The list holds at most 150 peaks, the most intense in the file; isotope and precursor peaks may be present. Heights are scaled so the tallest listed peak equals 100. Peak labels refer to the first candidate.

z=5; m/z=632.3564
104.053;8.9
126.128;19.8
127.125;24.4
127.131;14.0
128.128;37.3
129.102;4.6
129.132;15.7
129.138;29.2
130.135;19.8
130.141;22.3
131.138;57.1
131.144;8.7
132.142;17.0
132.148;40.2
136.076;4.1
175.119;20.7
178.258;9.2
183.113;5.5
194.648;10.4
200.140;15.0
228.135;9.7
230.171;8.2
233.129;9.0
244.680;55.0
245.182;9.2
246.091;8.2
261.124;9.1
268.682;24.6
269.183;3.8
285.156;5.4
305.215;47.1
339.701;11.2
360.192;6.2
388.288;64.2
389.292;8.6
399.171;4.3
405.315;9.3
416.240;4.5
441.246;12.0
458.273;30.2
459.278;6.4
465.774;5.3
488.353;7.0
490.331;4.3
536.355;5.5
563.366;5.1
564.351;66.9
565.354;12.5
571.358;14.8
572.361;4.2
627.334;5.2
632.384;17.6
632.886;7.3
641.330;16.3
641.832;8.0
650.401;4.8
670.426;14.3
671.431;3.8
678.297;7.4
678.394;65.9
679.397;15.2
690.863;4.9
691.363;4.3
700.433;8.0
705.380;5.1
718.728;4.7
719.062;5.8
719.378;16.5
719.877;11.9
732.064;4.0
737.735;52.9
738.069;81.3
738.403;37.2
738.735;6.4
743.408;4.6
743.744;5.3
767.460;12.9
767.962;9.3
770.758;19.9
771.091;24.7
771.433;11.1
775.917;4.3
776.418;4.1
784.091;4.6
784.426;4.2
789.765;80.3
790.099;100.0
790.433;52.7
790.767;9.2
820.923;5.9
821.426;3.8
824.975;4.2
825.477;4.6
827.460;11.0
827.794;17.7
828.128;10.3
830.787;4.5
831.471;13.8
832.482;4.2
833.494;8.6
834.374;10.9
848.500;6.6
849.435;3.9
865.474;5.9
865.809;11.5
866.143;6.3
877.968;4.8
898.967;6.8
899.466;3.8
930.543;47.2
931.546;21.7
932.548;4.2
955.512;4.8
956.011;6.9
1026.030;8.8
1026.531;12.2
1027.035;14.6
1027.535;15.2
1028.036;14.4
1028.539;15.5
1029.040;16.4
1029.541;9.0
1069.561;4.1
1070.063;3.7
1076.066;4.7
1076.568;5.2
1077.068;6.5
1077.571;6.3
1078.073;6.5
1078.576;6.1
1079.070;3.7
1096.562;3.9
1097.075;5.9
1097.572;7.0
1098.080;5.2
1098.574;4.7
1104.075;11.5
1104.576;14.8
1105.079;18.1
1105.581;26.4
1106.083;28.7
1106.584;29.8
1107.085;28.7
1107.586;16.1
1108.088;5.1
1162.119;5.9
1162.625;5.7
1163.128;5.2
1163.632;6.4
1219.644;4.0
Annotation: 175.119 y1, 458.273 y4, 571.358 y5, 670.426 y6, 833.494 y7, 930.543 y8, 465.774 y8++, 767.460 y11++, 824.975 y12++, 718.728 y16+++, 737.735 y17+++, 770.758 y18+++, 789.765 y19+++, 827.460 y20+++, 865.474 y21+++, 564.351 b2, 678.394 b3, 339.701 b3++, 848.500 b5, 743.408 b15+++, 441.246 y4-NH3, 831.471 b5-NH3, 416.240 b5-NH3++, 405.315 a1, 536.355 a2, 650.401 a3, 200.140 int. NL-CO, 228.135 int. NL, 233.129 int. PY-CO, 246.091 int. MN, 261.124 int. PY, 285.156 int. NLG, 360.192 int. PYV, 490.331 int. GK[+304.2071], 104.053 imm. M, 136.076 imm. Y, 305.215 whole tag, 126.128 reporter ion, 127.125 reporter ion, 127.131 reporter ion, 128.128 reporter ion, 129.132 reporter ion, 129.138 reporter ion, 130.135 reporter ion, 130.141 reporter ion, 131.138 reporter ion, 131.144 reporter ion, 132.142 reporter ion, 132.148 reporter ion, 459.278 y4 M+1, 565.354 b2 M+1, 572.361 y5 M+1, 671.431 y6 M+1, 679.397 b3 M+1, 719.062 y16+++ M+1, 738.069 y17+++ M+1, 738.403 y17+++ M+2, 738.735 y17+++ M+3, 743.744 b15+++ M+1, 767.962 y11++ M+1, 771.091 y18+++ M+1, 790.099 y19+++ M+1, 790.433 y19+++ M+2, 790.767 y19+++ M+3, 825.477 y12++ M+1, 827.794 y20+++ M+1, 828.128 y20+++ M+2, 865.809 y21+++ M+1, 866.143 y21+++ M+2, 931.546 y8 M+1, 932.548 y8 M+2
Interpretation: K[+304.2071]MNLGVGAYRDDNGK[+304.2071]PYVLPSVR
Estimated probability: 90%
Not ruled out: [+304.2071]-KMNLGVGAYRDDNGK[+304.2071]PYVLPSVR - 5%
Same sequence; the site is what is uncertain.
Formula: C128[13C]14H231N35[15N]4O39S; Calculated monoisotopic mass: 3156.7363 Da; Mass error: +2.9 ppm; Intensity explained: 64%; Cleavages seen: 14 of 22; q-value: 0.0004; Species: Mus musculus; Order taken from the database: K1-M2, A8-D11, N13-K15, P20-V22

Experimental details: Sample from Mus musculus. Sample details: material: heart. Protein cleavage by trypsin. The fragmentation method was HCD, and the measurements were made on Orbitrap Fusion Lumos.